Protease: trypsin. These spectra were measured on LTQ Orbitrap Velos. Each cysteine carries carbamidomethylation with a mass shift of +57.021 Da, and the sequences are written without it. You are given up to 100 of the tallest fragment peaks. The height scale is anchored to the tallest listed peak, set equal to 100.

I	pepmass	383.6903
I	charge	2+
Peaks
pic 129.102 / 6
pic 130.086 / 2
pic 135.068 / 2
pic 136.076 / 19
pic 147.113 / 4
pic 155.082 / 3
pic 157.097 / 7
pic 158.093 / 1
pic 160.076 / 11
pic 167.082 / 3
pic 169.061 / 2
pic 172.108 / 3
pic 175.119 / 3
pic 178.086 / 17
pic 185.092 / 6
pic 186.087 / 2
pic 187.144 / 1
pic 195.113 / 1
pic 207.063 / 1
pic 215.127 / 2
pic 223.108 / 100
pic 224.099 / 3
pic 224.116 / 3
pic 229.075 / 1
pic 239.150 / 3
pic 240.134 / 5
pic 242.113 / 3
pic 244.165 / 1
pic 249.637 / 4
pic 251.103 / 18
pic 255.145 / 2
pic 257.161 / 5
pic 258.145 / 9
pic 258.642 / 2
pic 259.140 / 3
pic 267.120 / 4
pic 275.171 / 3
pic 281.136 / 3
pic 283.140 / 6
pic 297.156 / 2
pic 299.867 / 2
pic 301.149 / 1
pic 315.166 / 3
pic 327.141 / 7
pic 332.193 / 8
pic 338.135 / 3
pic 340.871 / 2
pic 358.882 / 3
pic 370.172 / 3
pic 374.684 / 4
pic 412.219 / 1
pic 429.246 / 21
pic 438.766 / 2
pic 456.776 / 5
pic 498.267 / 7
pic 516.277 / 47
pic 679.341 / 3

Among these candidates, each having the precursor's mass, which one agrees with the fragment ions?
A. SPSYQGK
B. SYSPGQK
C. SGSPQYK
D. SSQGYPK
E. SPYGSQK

Answer: B
How many b and y ions does each candidate match? 4 for A, 10 for B, 2 for C, 3 for D and 4 for E.

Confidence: 0.99
Fragment matches: 147.11 (y1+); 275.17 (y2+); 332.19 (y3+); 429.25 (y4+); 215.13 (y4++); 516.28 (y5+); 258.64 (y5++); 679.34 (y6+); 251.10 (b2+); 338.14 (b3+); 129.10 (y1-H2O+); 130.09 (y1-NH3+); 257.16 (y2-H2O+); 258.15 (y2-NH3+); 315.17 (y3-NH3+); 412.22 (y4-NH3+); 498.27 (y5-H2O+); 249.64 (y5-H2O++); 223.11 (a2+); 374.68 (precursor-H2O++); 155.08 (internal-PG); 157.10 (internal-SP-CO); 158.09 (internal-GQ-CO); 167.08 (internal-SP-H2O); 185.09 (internal-SP); 186.09 (internal-GQ); 242.11 (internal-SPG); 283.14 (internal-PGQ); 370.17 (internal-SPGQ); 136.08 (Y immonium)